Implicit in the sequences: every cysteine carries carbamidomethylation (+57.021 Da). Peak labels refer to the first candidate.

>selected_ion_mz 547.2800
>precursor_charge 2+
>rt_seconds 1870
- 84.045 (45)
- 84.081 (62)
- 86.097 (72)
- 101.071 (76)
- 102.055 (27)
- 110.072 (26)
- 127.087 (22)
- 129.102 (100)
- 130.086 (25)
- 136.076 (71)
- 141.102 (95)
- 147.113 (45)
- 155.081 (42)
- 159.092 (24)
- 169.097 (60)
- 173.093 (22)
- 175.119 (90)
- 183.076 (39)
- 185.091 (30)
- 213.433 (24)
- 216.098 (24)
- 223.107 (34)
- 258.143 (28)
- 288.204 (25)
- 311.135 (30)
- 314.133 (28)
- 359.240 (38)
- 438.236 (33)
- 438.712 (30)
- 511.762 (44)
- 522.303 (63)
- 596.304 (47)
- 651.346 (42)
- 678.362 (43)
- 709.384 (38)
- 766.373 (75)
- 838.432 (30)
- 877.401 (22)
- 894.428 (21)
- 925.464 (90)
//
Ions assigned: 147.11 y1 +K, 438.24 y3 +YQ, 596.30 y5 +SA, 709.38 y6 +L, 838.43 y7 +E, 925.46 y8 +S, 511.76 y9(2+) +P, 169.10 b2 +AP, 129.10 y1-H2O, 130.09 y1-NH3, 258.14 y2-NH3, 141.10 a2, 314.13 int. PSE, 84.05 Imm-E-H2O, 84.08 Imm-K-NH3, 86.10 Imm-L/I, 101.07 Imm-Q, 102.06 Imm-E, 136.08 Imm-Y
First choice: APSELSAYQK (prob. 99%)
Modified residues: none
Elemental formula: C48H76N12O17
Calculated monoisotopic mass: 1092.5451 Da
Precursor mass error: +0.3 ppm
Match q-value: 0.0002
Protein: Proteasome subunit alpha type (DPMN_044911, A0A9D4HZ59)
Measured neutral mass: 1092.545 Da
Likely interfering peptide: EAQDEYAIR, charge 2, m/z 547.76; its peaks: 175.12 y1, 288.20 y2, 359.24 y3, 522.30 y4, 651.35 y5, 766.37 y6, 894.43 y7

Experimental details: The sample was taken from Dreissena polymorpha. Protease for the digest: trypsin. These spectra were measured on Q Exactive HF.